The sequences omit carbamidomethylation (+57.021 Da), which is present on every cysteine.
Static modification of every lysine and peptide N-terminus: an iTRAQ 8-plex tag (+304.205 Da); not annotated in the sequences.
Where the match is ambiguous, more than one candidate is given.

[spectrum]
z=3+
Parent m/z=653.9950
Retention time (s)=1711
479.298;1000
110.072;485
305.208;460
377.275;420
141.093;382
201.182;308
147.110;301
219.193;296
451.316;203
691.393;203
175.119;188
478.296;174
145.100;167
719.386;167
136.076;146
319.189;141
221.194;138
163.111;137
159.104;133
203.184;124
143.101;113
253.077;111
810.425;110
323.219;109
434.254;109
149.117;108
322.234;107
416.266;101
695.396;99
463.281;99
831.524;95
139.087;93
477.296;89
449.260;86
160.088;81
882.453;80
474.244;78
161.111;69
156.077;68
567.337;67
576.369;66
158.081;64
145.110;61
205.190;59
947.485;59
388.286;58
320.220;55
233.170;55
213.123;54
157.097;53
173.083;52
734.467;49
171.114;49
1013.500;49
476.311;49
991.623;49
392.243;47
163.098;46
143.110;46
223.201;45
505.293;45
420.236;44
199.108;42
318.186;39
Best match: EAVDYMHDQGVVHR
Match confidence: very strong
Modified residues: only the fixed ones | Molecular formula: C77[13C]7H130N25[15N]O26S | Monoisotopic mass: 1958.9575 Da | Error: +2.9 ppm | Cleavages seen: 9 of 13 | Measured neutral mass: 1958.963 Da | Peptide ends: one end was not made by the enzyme | Residues the ladder does not order: V3-D4, G10-H13
Assigned peaks: 175.119 y1, 567.337 y5, 695.396 y6, 810.425 y7, 947.485 y8, 474.244 y8^2, 434.254 b1, 505.293 b2, 719.386 b4, 882.453 b5, 1013.500 b6, 477.296 a2, 576.369 a3, 691.393 a4, 110.072 imm(H), 136.076 imm(Y)

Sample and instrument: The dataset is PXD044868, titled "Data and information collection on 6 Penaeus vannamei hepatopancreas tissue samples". The material is from Penaeus vannamei. Proteins were proteolysed with trypsin. The peptides were measured on Q Exactive HF.